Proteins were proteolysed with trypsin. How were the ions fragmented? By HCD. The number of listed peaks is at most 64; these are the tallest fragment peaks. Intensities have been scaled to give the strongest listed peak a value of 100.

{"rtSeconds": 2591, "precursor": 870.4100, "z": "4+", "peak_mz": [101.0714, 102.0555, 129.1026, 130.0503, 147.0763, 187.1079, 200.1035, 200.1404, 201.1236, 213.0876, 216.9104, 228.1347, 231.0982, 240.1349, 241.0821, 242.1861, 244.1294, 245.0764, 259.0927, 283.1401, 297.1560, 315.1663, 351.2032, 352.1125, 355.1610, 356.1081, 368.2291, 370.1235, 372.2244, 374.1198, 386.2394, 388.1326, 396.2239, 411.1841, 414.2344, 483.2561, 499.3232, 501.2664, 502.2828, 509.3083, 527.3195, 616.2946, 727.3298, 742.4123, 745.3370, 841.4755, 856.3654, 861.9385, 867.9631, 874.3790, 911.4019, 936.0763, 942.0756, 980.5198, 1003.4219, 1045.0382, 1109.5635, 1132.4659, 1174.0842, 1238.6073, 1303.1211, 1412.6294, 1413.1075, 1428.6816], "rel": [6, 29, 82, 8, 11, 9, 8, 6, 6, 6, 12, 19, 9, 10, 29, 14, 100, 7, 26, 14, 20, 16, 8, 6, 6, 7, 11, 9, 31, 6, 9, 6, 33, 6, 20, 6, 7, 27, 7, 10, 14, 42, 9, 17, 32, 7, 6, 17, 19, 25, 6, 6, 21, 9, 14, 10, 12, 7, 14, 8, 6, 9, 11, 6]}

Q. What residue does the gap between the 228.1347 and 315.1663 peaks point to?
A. Difference 87.0316, in line with serine (S) (residue mass 87.0320).

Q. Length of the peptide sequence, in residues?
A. It has 30 residues.

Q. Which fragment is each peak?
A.
- 147.0763: y1 +Q
- 244.1294: y2 +P
- 372.2244: y3 +K
- 501.2664: y4 +E
- 616.2946: y5 +D
- 745.3370: y6 +E
- 874.3790: y7 +E
- 1003.4219: y8 +E
- 1132.4659: y9 +E
- 942.0756: y23+++
- 228.1347: b3 +GGL
- 315.1663: b4 +S
- 414.2344: b5 +V
- 527.3195: b6 +I
- 867.9631: b16++
- 980.5198: b18++ +PQ
- 1045.0382: b19++ +E
- 1109.5635: b20++ +E
- 1174.0842: b21++ +E
- 1238.6073: b22++ +E
- 1303.1211: b23++ +E
- 130.0503: y1-NH3
- 483.2561: y4-H2O
- 727.3298: y6-H2O
- 856.3654: y7-H2O
- 297.1560: b4-H2O
- 396.2239: b5-H2O
- 509.3083: b6-H2O
- 200.1404: a3
- 386.2394: a5
- 499.3232: a6
- 187.1079: internal SV
- 201.1236: internal LS
- 231.0982: internal EE-CO
- 241.0821: internal EE-H2O
- 242.1861: internal IK
- 245.0764: internal DE
- 259.0927: internal EE
- 355.1610: internal PQE
- 356.1081: internal EED-H2O
- 370.1235: internal EEE-H2O
- 374.1198: internal EED
- 388.1326: internal EEE
- 101.0714: immonium Q
- 102.0555: immonium E

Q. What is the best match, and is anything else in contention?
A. GGLSVIKPPTDEQQQRPQEEEEEEEDEKPQ
ID confidence: almost certain, 99%

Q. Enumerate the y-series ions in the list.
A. y1, y2, y3, y4, y5, y6, y7, y8, y9 and y23.

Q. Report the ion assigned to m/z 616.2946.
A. The signal at m/z 616.2946 is annotated y5: the last 5 residues (DEKPQ), charge 1+.

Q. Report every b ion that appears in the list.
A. b3, b4, b5, b6, b16, b18, b19, b20, b21, b22 and b23.

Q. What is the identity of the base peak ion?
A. m/z 244.1294, ion y2, the last 2 residues (PQ), charge 1+.